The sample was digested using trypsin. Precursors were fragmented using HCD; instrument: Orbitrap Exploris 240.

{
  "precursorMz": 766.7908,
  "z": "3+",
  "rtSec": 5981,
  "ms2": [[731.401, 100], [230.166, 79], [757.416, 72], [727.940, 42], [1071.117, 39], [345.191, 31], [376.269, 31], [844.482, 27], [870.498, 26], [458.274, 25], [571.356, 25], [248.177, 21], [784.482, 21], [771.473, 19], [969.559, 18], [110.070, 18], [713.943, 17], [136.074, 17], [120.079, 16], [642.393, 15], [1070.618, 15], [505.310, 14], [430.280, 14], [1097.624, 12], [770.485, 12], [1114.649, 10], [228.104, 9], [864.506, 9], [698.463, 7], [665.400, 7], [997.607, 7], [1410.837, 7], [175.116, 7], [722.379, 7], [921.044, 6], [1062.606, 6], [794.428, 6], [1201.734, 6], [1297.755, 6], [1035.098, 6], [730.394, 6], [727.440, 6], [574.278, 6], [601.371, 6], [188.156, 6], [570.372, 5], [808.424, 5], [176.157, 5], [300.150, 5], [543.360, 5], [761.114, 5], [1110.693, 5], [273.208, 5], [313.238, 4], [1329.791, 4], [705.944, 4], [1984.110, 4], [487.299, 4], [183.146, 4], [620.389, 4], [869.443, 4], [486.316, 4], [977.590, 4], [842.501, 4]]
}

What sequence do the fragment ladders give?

In neutral form, the 3+ precursor at m/z 766.7908 has a mass of 2297.351 Da.

y ions: C-terminus first, starting mass water plus a proton (19.018):
y1 376.269: +357.251 = K(+229.16)
y2 505.310: +129.041 = E
y4 731.401: +226.091 = a gap that could be E + P
y5 844.482: +113.081 = L/I
y6 1201.734: +357.252 = K(+229.16)
y7 1329.791: +128.057 = Q
Step from the final y ion to the whole peptide (MH+): 968.57 = a gap, not read here

Take a proton (1.007) as the start and read the b series from the N-terminus:
b1 345.191: +344.184 = D with the terminal +229.16
b2 458.274: +113.083 = L/I
b3 571.356: +113.082 = L/I
b4 642.393: +71.037 = A
b5 757.416: +115.023 = D
b6 870.498: +113.082 = L/I
b7 969.559: +99.061 = V
b8 1097.624: +128.065 = Q

That gives (tmt)-DLLADLVQK(tmt)L[226.091]EK(tmt); these steps do not settle the rest. L is written for L/I.

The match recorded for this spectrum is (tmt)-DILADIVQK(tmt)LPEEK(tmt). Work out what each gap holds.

226.091 Da is PE, whose residues add up to 226.095.
Whole peptide: calculated 2297.381 Da, measured 2297.351.

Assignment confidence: 0.99
Peak identities: 230.17 [tag ion], 300.15 [internal-LAD], 345.19 [b1], 376.27 [y1], 430.28 [a2], 458.27 [b2], 486.32 [internal-QK(tmt)], 487.30 [y2-H2O], 505.31 [y2], 543.36 [a3], 571.36 [b3], 601.37 [y6++], 642.39 [b4], 665.40 [y7++], 698.46 [internal-IVQK(tmt)], 727.94 [b9++], 731.40 [y4], 757.42 [b5], 761.11 [precursor-NH3+++], 771.47 [y9++], 784.48 [b10++], 842.50 [a6], 844.48 [y5], 864.51 [y11++], 870.50 [b6], 921.04 [y12++], 969.56 [b7], 977.59 [y13++], 1097.62 [b8], 1201.73 [y6], 1329.79 [y7], 1410.84 [y8-H2O]